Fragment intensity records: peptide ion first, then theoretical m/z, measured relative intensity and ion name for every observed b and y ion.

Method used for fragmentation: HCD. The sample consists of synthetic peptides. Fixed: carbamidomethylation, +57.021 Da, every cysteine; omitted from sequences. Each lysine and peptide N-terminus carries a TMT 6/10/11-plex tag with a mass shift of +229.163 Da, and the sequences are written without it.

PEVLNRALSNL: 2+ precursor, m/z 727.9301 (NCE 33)
- 246.145(166) [y2]
- 333.177(166) [y3]
- 456.266(777) [b2]
- 469.785(555) [b6++]
- 505.303(222) [b7++]
- 555.334(500) [b3]
- 561.845(444) [b8++]
- 605.361(389) [b9++]
- 662.383(999) [b10++]
- 668.418(444) [b4]
- 673.399(111) [y6]
- 782.461(166) [b5]
- 787.442(222) [y7]
- 900.526(278) [y8]
- 999.595(444) [y9]
- 1122.683(55) [b8]
- 1128.637(111) [y10]

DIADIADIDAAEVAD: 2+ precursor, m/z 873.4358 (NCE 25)
- 205.082(146) [y2]
- 304.150(171) [y3]
- 433.193(73) [y4]
- 504.230(49) [y5]
- 644.345(292) [b4]
- 757.429(560) [b5]
- 828.466(585) [b6]
- 943.493(999) [b7]
- 1056.578(512) [b8]
- 1171.604(341) [b9]
- 1242.641(341) [b10]
- 1313.679(219) [b11]
- 1442.721(195) [b12]

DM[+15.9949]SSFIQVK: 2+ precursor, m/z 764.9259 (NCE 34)
- 345.197(549) [b1]
- 376.276(999) [y1]
- 475.344(400) [y2]
- 492.233(70) [b2]
- 579.265(60) [b3]
- 603.403(420) [y3]
- 666.297(80) [b4]
- 716.487(220) [y4]
- 813.365(130) [b5]
- 863.555(90) [y5]
- 926.449(90) [b6]
- 950.587(150) [y6]
- 1037.619(90) [y7]
- 1054.508(80) [b7]
- 1153.576(50) [b8]
- 1184.655(20) [y8]

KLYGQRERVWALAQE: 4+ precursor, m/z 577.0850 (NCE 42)
- 148.060(940) [y1]
- 276.119(82) [y2]
- 294.218(329) [b1++]
- 350.760(294) [b2++]
- 402.257(71) [b6+++]
- 432.291(247) [b3++]
- 445.271(129) [b7+++]
- 460.802(118) [b4++]
- 497.305(458) [b8+++]
- 524.831(129) [b5++]
- 530.328(364) [b9+++]
- 592.354(999) [b10+++]
- 602.882(82) [b6++]
- 616.033(999) [b11+++]
- 653.728(599) [b12+++]
- 667.403(200) [b7++]
- 677.407(176) [b13+++]
- 745.454(94) [b8++]
- 888.028(223) [b10++]
- 923.546(223) [b11++]
- 980.088(71) [b12++]

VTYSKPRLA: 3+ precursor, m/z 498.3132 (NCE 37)
- 203.139(90) [y2]
- 329.239(290) [b1]
- 359.240(10) [y3]
- 407.279(30) [y5++]
- 430.286(220) [b2]
- 450.795(40) [y6++]
- 456.293(250) [y4]
- 519.323(999) [b5++]
- 532.327(70) [y7++]
- 567.850(70) [b6++]
- 582.851(280) [y8++]
- 593.350(90) [b3]
- 645.900(20) [b7++]
- 680.382(50) [b4]
- 900.583(30) [y6]
- 1063.646(20) [y7]
- 1164.694(50) [y8]

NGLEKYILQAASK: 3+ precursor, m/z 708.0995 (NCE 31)
- 534.345(333) [y3]
- 582.345(333) [b6++]
- 605.382(666) [y4]
- 638.887(999) [b7++]
- 695.429(999) [b8++]
- 733.441(333) [y5]
- 759.458(666) [b9++]
- 794.977(666) [b10++]
- 846.525(333) [y6]

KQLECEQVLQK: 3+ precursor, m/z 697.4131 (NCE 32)
- 294.218(50) [b1++]
- 309.213(20) [y3++]
- 358.247(70) [b2++]
- 358.747(20) [y4++]
- 376.276(250) [y1]
- 414.789(90) [b3++]
- 479.310(230) [b4++]
- 487.298(40) [y6++]
- 504.334(410) [y2]
- 559.326(120) [b5++]
- 587.428(30) [b1]
- 617.418(579) [y3]
- 623.847(380) [b6++]
- 687.876(999) [b7++]
- 688.376(599) [y9++]
- 716.487(260) [y4]
- 737.410(639) [b8++]
- 793.952(230) [b9++]
- 844.545(120) [y5]
- 857.982(100) [b10++]
- 957.613(30) [b4]
- 973.588(40) [y6]
- 1117.644(30) [b5]
- 1133.619(90) [y7]
- 1246.687(50) [b6]
- 1262.661(30) [y8]
- 1374.745(40) [b7]
- 1375.745(40) [y9]
- 1473.814(20) [b8]
- 1586.898(20) [b9]

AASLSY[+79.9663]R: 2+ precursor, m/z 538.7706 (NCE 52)
- 175.119(919) [y1]
- 301.207(549) [b1]
- 372.244(619) [b2]
- 418.149(130) [y2]
- 459.276(999) [b3]
- 505.181(100) [y3]
- 572.361(190) [b4]
- 618.265(50) [y4]
- 659.393(50) [b5]
- 705.297(50) [y5]
- 776.334(40) [y6]

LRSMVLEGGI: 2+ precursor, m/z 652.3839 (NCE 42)
- 132.102(999) [y1]
- 189.123(812) [y2]
- 246.145(212) [y3]
- 343.254(187) [b1]
- 375.187(50) [y4]
- 408.752(812) [b5++]
- 465.294(812) [b6++]
- 499.355(150) [b2]
- 529.815(874) [b7++]
- 558.326(512) [b8++]
- 586.387(75) [b3]
- 586.837(300) [b9++]
- 587.340(162) [y6]
- 717.428(362) [b4]
- 816.496(662) [b5]
- 929.580(275) [b6]
- 961.514(62) [y9]
- 1058.623(225) [b7]
- 1115.644(112) [b8]
- 1172.666(100) [b9]